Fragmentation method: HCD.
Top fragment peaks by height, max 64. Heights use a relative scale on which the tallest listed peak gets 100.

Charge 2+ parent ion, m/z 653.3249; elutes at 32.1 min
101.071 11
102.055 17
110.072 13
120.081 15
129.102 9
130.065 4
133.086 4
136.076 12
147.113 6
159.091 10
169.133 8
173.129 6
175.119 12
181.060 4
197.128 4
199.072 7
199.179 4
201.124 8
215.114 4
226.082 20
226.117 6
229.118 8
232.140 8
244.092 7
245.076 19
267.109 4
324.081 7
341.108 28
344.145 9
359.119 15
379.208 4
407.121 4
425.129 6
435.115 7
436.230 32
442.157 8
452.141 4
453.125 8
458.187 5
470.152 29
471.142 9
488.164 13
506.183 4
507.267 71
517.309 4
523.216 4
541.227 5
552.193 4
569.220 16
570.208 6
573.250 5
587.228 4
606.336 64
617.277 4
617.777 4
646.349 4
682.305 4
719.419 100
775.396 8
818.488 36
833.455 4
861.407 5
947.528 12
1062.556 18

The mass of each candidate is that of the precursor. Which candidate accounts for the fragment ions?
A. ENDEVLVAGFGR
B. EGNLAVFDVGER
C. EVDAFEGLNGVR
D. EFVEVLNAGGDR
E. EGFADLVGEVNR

Answer: A
Per candidate, the matched b and y ions number 14 for A, 1 for B, 4 for C, 1 for D and 1 for E.

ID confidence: 99%
What each peak is: {"719.42": "y7", "507.27": "y5", "606.34": "y6", "818.49": "y8", "436.23": "y4", "470.15": "b4-H2O", "341.11": "b3-H2O", "226.08": "b2-H2O", "245.08": "internal DE", "1062.56": "y10", "102.06": "a1", "569.22": "b5-H2O", "120.08": "imm(F)", "359.12": "b3", "488.16": "b4", "947.53": "y9", "175.12": "y1", "344.15": "internal DEV", "232.14": "y2", "229.12": "internal EV", "201.12": "internal EV-CO", "244.09": "b2", "570.21": "b5-NH3", "458.19": "internal NDEV", "587.23": "b5", "215.11": "y2-NH3", "379.21": "y3", "682.31": "b6-H2O"}